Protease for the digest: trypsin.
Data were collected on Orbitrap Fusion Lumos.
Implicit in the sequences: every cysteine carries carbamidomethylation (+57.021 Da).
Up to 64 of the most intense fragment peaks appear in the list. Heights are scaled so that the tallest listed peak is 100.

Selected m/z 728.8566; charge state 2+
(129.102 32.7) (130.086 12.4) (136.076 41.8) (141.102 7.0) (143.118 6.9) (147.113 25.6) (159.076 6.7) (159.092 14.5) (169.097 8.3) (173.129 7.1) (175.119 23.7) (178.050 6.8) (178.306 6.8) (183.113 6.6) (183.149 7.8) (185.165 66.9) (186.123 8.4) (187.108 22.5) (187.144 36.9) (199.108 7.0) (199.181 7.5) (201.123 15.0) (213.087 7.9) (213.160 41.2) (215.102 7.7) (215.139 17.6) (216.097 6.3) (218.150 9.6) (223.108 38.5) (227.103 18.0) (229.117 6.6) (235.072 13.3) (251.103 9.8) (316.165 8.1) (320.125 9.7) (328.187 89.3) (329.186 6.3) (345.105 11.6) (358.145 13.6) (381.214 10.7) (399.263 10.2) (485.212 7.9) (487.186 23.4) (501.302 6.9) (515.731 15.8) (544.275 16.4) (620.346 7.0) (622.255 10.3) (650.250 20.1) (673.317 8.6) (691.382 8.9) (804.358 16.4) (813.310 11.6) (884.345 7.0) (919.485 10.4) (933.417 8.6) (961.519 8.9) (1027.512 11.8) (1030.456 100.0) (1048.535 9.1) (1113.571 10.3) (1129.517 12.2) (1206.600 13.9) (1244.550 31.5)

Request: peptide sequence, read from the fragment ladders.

The neutral mass calculated from the precursor m/z 728.8566 and charge 2+ is 1455.699 Da.

y ladder as read from the C-terminus, with water plus a proton (19.018) as the base:
y1 147.113: +128.095 = K
y2 218.150: +71.037 = A
y3 381.214: +163.064 = Y
y4 544.275: +163.061 = Y
y5 673.317: +129.042 = E
y6 804.358: +131.041 = M
y8 1030.456: +226.098 = maybe E + P; order not shown
y9 1129.517: +99.061 = V
y10 1244.550: +115.033 = D
What remains between the final y ion and the whole peptide (MH+)? 212.16 = maybe L/I + V; order not shown

b ions in order from the N-terminus, measured from a proton (1.007):
b2 213.160: +212.153 = maybe L/I + V; order not shown
b3 328.187: +115.027 = D

From these steps alone: [gap 212.153]DV[gap 226.098]MEYYAK.

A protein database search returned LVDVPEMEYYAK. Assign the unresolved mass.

212.153 = LV (calculated 212.152)
226.098 = PE (calculated 226.095)
Peptide mass: 1455.696 Da (calculated).

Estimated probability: 99%
Peak assignments:
ion	m/z
y1 +K	147.113
y2 +A	218.150
y3 +Y	381.214
y4 +Y	544.275
y5 +E	673.317
y6 +M	804.358
y8 +PE	1030.456
y8²⁺	515.731
y9 +V	1129.517
y10 +D	1244.550
b2 +LV	213.160
b3 +D	328.187
y1-H2O	129.102
y1-NH3	130.086
y2-NH3	201.123
a2	185.165
internal VD-CO	187.108
internal PE-CO	199.108
internal VD	215.102
internal PE	227.103
internal PEM	358.145
internal PEME	487.186
internal PEMEY	650.250
internal PEMEYY	813.310
Imm-Y	136.076